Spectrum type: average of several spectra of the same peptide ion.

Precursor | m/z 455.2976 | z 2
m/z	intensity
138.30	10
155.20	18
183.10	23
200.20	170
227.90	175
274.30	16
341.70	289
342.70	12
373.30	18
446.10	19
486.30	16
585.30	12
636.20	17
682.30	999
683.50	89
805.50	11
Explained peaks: 682.30: y6, 341.70: y6^2+, 227.90: b2 +NL, 200.20: a2
Top candidate: NLPVLVVR
How sure: 99%
Not ruled out: n/a
Mods: none
Elemental formula: C42H76N12O10
Explained intensity: 86%
Bond coverage: 1 of 7
Source protein: Universal stress protein UP12 (uspG, P39177)
Residues: 135-142

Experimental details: Biological source: Escherichia coli. Note that fragmentation was by CID. Fragment m/z values are accurate only to about 0.5.